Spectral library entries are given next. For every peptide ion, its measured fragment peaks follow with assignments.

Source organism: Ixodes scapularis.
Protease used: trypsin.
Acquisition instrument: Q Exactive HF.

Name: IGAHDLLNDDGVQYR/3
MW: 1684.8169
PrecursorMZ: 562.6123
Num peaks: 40
110.072 48 Imm-H
115.021 9
116.071 10
120.081 36
129.102 30
134.993 19
136.076 44 Imm-Y
159.091 17
160.043 24
166.966 18
170.060 22
171.077 10
171.112 9 b2+
175.119 63 y1+
181.097 10
192.015 10
201.123 10
210.025 9
247.107 12
253.093 23 int(HD)
265.164 10
269.197 10
315.177 36
338.181 30 y2+
381.151 32 int(GAHD)
432.188 9
448.227 8 y3-H2O+
449.217 14 y3-NH3+
466.239 77 y3+
476.227 13 b5-H2O+
494.237 44 b5+
494.305 15
565.304 12 y4+
579.321 11 a6+
589.319 13
590.333 10
607.319 32 b6+
622.330 100 y5+
704.417 10
737.360 14 y6+
How sure: secure, 99%

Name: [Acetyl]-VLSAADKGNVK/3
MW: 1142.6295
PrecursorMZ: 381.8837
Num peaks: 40
102.055 8
106.065 40
110.072 20
114.092 100 a1+
120.081 25
128.107 14
130.087 20 y1-NH3+
136.076 33
141.102 9
147.113 19 y1+
148.075 11
159.077 27
169.098 7
172.072 9
173.129 5
175.119 22
176.070 5
193.098 20
201.124 11
210.025 5
216.402 5
226.118 12
227.176 26 a2+
231.025 10
251.150 16
257.197 71
261.155 40
262.997 5
279.111 6
283.140 5
324.193 6 b3-H2O+
352.161 11
366.206 6 y7++
417.246 26 y4+
465.245 5
545.339 16 y5+
585.296 5
660.367 19 y6+
731.403 19 y7+
802.439 7 y8+
How sure: secure, 98%

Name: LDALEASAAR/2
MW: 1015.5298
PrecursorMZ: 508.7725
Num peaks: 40
102.056 9 Imm-E
110.072 28
120.081 9
129.067 9
130.087 21
133.061 16
136.076 44
147.113 22
157.062 10
157.134 32 int(AL-CO)
158.093 13 y1-NH3+
173.092 12
173.129 12
175.119 47 y1+
178.053 10
183.113 29
185.129 12 int(AL)
185.165 17
197.129 12
201.123 37 a2+
210.025 22
215.139 10 int(LE-CO)
215.842 7
225.124 12 int(LE-H2O)
229.118 79 b2+
243.134 25 int(LE)
254.150 13
257.197 33
274.019 12
300.157 37 b3+
311.145 10
403.158 13
404.226 16 y4+
475.262 72 y5+
586.295 12 y6-H2O+
604.307 100 y6+
717.393 42 y7+
746.348 7
788.428 47 y8+
903.452 24 y9+
How sure: secure, 99%